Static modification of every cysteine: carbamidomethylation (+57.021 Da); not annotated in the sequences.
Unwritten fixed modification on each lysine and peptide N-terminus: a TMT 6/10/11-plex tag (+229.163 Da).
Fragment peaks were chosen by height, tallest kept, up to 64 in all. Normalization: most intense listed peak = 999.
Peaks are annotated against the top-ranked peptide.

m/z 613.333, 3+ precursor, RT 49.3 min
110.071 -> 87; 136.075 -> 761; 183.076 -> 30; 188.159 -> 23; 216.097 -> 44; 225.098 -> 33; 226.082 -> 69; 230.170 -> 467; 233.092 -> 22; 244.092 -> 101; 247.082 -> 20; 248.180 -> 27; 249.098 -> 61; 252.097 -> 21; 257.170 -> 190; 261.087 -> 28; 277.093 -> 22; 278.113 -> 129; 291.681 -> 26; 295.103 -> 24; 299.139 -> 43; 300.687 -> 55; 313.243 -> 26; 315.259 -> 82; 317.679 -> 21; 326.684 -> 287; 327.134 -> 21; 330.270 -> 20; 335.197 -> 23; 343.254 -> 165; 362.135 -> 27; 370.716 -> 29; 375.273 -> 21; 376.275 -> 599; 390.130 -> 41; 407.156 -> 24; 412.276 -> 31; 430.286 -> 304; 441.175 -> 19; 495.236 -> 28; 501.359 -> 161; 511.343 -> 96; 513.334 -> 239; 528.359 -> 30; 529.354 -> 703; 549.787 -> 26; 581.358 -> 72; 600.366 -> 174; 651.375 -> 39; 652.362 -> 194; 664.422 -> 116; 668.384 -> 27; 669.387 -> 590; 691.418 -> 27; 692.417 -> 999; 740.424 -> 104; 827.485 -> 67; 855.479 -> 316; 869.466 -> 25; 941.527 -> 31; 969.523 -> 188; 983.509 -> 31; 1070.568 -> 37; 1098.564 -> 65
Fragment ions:
376.275	y1 +K
513.334	y2 +H
257.170	y2 2+
600.366	y3 +S
300.687	y3 2+
669.387	y4 +S(-h2o)
335.197	y4 2+
740.424	y5 +A
370.716	y5 2+
869.466	y6 +E
983.509	y7 +N
343.254	b1 +I
430.286	b2 +S
529.354	b3 +V
692.417	b4 +Y
855.479	b5 +Y
969.523	b6 +N
1098.564	b7 +E
291.681	y3-H2O 2+
651.375	y4-H2O
652.362	y4-NH3
326.684	y4-NH3 2+
412.276	b2-H2O
511.343	b3-H2O
315.259	a1
501.359	a3
664.422	a4
827.485	a5
941.527	a6
1070.568	a7
216.097	int. NE-CO
225.098	int. SH
226.082	int. NE-H2O
244.092	int. NE
278.113	int. YN
299.139	int. YY-CO
327.134	int. YY
407.156	int. YNE
441.175	int. YYN
110.071	immonium H
136.075	immonium Y
230.170	tag ion
Suggested sequence: ISVYYNEAS(-h2o)SHK
Match confidence: probable
Modifications: dehydration on S9
Monoisotopic mass: 1836.9776 Da
Backbone bonds with an ion: 11 of 11
Precursor neutral mass: 1836.977 Da
Order not fixed by the main ion series: none

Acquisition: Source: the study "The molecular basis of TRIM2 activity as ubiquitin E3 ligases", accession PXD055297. The study's record names Homo sapiens and Mus musculus. Sample conditions: method: TMT isobaric labelling, high pH reversed-phase fractionation, nanoLC-MS/MS DDA; fraction: fraction 3. Protein cleavage by trypsin. Spectra were acquired by HCD fragmentation.